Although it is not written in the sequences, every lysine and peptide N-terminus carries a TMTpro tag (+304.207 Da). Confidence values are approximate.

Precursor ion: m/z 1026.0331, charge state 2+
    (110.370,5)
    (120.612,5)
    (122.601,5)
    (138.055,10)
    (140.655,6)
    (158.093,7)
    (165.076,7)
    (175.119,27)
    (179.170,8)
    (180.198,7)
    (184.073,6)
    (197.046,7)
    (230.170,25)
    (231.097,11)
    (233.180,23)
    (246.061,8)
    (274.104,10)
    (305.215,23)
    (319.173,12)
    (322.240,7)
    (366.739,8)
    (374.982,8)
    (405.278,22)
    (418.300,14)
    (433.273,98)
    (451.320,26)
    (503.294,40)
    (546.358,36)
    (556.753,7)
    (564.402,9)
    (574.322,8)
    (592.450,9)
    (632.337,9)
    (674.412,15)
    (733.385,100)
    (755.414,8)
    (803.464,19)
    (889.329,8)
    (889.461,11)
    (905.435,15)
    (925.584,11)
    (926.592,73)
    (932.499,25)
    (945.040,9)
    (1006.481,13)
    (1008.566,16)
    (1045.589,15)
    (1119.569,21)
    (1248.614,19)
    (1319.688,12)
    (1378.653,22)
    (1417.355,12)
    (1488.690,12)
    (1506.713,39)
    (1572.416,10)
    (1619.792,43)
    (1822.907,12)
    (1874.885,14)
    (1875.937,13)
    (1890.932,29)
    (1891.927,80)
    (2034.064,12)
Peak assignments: y1 at 175.119, y3 at 319.173, y5 at 503.294, y6 at 632.337, y7 at 733.385, y9 at 905.435, y10 at 1006.481, y11 at 1119.569, y12 at 1248.614, b1 at 433.273, b2 at 546.358, b3 at 674.412, b4 at 803.464, b5 at 932.499, b6 at 1045.589, y1-NH3 at 158.093, y14-NH3 at 1488.690, a1 at 405.278, internal TE at 231.097, internal TGN(deam) at 274.104, tag ion at 305.215
Call: QIQEEITGN(deam)TEALSGR (almost certain)
PTMs: deamidation on N9; Elemental formula: C79[13C]7H144N22[15N]2O33; Error: +0.6 ppm; Share of listed intensity explained: 46%; Bond coverage: 12 of 15; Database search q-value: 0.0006; Observed mass: 2050.052 Da; Residues the ladder does not order: G8-N9, A12-L13, S14-G15

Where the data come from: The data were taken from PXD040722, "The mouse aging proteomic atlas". The sample analysed here came from Mus musculus. Sample details: strain: C57BL/6J; genotype: wild type; mixed in run: ages 6, 15, 24 and 30 months. Protease: trypsin. Data acquired on Orbitrap Fusion Lumos.